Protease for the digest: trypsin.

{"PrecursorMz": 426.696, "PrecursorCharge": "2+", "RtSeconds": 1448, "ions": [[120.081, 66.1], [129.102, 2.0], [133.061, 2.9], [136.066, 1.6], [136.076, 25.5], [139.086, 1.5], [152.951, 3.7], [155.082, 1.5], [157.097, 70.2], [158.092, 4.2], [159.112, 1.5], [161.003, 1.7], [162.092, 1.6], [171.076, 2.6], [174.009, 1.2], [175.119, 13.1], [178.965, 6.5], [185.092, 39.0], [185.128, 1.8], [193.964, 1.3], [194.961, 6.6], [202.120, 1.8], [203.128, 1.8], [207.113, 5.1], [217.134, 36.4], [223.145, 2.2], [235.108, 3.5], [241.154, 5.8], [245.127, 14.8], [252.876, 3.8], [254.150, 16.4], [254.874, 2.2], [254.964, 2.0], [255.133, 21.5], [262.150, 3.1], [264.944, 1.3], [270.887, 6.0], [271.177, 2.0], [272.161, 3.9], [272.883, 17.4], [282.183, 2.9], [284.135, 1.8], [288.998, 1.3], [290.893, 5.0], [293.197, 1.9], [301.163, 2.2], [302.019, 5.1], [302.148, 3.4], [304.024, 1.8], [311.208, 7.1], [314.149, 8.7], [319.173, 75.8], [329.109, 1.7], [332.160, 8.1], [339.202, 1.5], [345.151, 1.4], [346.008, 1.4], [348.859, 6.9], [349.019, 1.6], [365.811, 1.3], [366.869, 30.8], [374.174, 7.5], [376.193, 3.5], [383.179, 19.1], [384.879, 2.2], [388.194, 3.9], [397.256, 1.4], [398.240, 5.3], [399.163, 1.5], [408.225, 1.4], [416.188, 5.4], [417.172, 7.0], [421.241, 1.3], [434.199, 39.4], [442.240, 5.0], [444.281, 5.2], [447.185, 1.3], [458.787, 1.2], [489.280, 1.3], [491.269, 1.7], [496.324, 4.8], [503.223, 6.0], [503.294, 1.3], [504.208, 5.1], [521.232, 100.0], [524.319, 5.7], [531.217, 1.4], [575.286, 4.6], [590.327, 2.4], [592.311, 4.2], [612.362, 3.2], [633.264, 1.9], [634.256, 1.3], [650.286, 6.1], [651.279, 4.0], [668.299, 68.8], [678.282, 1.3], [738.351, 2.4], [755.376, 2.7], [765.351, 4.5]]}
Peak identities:
- y1, 175.119
- y2, 262.150
- y3, 319.173
- y4, 434.199
- y5, 521.232
- y6, 668.299
- y7, 765.351
- y7(2+), 383.179
- b2, 185.092
- b3, 332.160
- y1-17, 158.092
- y2-17, 245.127
- y3-18, 301.163
- y3-17, 302.148
- y4-18, 416.188
- y4-17, 417.172
- y5-18, 503.223
- y5-17, 504.208
- y6-18, 650.286
- y6-17, 651.279
- y7-18(2+), 374.174
- b3-18, 314.149
- a2, 157.097
- FS-28 internal, 207.113
- FS internal, 235.108
- PFSN[+0.9840] internal, 447.185
- imm. F, 120.081
Peptide call: SPFSN[+0.9840]GSR - 99%
Modified residues: deamidation on N5
Elemental formula: C35H53N11O14
Theoretical neutral mass: 851.3773 Da
Share of listed intensity explained: 64%
Backbone bonds with an ion: 7 of 7
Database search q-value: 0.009
Protein match: Cell envelope biogenesis protein OmpA (GCM10007049_12110, A0A918UMP6)
Taxon: Echinicola pacifica
Observed mass: 851.377 Da